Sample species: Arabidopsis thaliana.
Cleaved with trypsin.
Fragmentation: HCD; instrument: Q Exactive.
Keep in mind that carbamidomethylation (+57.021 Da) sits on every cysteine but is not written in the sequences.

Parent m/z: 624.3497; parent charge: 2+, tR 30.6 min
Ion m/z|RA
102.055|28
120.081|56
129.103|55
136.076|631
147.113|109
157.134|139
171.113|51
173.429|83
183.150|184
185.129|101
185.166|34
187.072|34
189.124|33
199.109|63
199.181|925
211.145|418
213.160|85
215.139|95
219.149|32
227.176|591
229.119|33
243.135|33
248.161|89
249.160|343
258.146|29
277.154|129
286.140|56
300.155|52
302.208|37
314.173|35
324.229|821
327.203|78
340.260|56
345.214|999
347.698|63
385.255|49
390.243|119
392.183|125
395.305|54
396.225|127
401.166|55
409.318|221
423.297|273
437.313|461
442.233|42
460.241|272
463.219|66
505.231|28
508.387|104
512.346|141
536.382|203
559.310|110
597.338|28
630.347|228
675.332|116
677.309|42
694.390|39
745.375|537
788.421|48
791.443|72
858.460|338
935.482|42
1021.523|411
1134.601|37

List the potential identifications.
LLYLDAVDPTK
Confidence: very strong, 99%

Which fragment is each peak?
y3 at 345.214 | a2 at 199.181 | immonium Y at 136.076 | b2 at 227.176 | y7 at 745.375 | y9 at 1021.523 | int(LY-CO) at 249.160 | y8 at 858.460 | y4 at 460.241 | y6 at 630.347 | int(LY) at 277.154 | int(YLD) at 392.183 | b3 at 390.243 | y5 at 559.310 | y1 at 147.113 | y2 at 248.161 | y3-H2O at 327.203 | int(YLDA) at 463.219 | int(PT) at 199.109 | int(DAV) at 286.140 | y1-H2O at 129.103 | int(DAVD) at 401.166 | int(LDA) at 300.155 | int(AV) at 171.113 | y4-H2O at 442.233 | y10 at 1134.601 | int(DA) at 187.072 | int(LD) at 229.119

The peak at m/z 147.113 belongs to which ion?
Peak m/z 147.113 -> y1: the last residue (K), charge 1+.